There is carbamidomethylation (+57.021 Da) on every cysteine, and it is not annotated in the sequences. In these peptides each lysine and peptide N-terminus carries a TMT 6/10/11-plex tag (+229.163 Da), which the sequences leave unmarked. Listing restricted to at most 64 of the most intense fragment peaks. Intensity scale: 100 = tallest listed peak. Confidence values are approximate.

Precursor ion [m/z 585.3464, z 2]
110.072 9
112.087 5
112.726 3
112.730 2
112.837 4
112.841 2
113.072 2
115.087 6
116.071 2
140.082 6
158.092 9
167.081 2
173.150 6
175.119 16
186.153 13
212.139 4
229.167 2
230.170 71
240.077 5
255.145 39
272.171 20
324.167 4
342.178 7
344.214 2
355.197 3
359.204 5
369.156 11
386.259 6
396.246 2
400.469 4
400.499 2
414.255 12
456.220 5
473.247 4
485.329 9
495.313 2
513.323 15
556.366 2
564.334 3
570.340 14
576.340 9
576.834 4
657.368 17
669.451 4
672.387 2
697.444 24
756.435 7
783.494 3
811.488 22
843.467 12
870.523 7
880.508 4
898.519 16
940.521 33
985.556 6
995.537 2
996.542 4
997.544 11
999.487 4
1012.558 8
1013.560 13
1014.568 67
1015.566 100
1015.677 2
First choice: PSVALNSPR
How sure: confident, 99%
Monoisotopic mass: 1168.6767 Da
Share of listed intensity explained: 49%
Bonds covered: 7 of 8
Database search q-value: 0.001
Taxon: Rattus norvegicus
Measured neutral mass: 1168.678 Da
Fragment annotation:
112.087: Imm-R-NH3
158.092: y1-NH3
175.119: y1
230.170: tag ion
255.145: y2-NH3
272.171: y2
342.178: y3-NH3
359.204: y3
386.259: a2
396.246: b2-H2O
414.255: b2
456.220: y4-NH3
473.247: y4
485.329: a3
495.313: b3-H2O
513.323: b3
576.340: p-H2O²⁺
576.834: p-NH3²⁺
657.368: y6
669.451: a5
697.444: b5
756.435: y7
783.494: a6
811.488: b6
843.467: y8
870.523: a7
880.508: b7-H2O
898.519: b7

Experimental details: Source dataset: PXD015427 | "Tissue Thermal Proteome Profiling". The origin of the sample is Rattus norvegicus. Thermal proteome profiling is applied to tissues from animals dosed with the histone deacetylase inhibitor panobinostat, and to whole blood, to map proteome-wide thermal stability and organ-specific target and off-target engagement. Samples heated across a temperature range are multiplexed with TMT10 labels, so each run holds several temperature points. Heated tissue or blood lysates processed with modified SP3, trypsin digestion, TMT10 labelling; shotgun LC-MS/MS on Q Exactive and Orbitrap Fusion Lumos. The digesting enzyme was trypsin. Precursors were fragmented using HCD.